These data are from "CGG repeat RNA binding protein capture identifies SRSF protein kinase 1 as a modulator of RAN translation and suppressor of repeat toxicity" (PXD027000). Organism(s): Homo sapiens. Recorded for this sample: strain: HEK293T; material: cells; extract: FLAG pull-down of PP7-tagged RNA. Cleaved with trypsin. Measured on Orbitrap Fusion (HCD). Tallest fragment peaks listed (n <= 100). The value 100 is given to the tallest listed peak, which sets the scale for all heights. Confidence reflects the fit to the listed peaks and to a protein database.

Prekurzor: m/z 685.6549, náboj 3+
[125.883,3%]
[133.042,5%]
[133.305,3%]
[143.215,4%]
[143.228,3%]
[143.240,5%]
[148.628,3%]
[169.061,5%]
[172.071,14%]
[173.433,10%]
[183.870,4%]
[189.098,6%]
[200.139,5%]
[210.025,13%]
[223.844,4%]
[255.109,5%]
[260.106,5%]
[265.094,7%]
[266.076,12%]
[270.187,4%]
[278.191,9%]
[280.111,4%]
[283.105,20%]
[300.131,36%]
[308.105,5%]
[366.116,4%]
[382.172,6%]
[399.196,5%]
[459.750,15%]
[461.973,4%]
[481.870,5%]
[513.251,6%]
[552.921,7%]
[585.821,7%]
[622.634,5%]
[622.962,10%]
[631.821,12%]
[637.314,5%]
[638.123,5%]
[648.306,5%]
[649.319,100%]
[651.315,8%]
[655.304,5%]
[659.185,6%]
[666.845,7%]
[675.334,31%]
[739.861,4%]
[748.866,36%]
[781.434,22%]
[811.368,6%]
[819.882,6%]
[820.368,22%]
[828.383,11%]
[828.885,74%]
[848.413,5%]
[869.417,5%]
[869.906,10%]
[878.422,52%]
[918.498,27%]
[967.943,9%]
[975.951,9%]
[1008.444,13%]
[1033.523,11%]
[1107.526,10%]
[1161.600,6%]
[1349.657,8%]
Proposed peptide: NGQVC(+57.02)FSTQDHK(+4.03)PC(+57.02)NPR(+6.02), probability 99%
Elemental formula: C77[13C]6H125[2H]4N29O28S2
Calculated monoisotopic mass: 2053.9456 Da
Bonds covered: 12 of 16
Species: Homo sapiens
Residues the ladder does not order: N1-G2, P13-N15, P16-R17
Ions assigned: 278.191: y2 | 649.319: y5 | 781.434: y6 | 918.498: y7 | 459.750: y7++ | 1033.523: y8 | 1161.600: y9 | 631.821: y10++ | 1349.657: y11 | 675.334: y11++ | 748.866: y12++ | 828.885: y13++ | 878.422: y14++ | 172.071: b2 | 300.131: b3 | 399.196: b4 | 739.861: y12-H2O++ | 819.882: y13-H2O++ | 820.368: y13-NH3++ | 869.417: y14-H2O++ | 869.906: y14-NH3++ | 283.105: b3-NH3 | 382.172: b4-NH3 | 260.106: int VC(+57.02) | 270.187: int HK(+4.03) | 280.111: int C(+57.02)F-CO | 308.105: int C(+57.02)F | 133.042: imm(C(cam))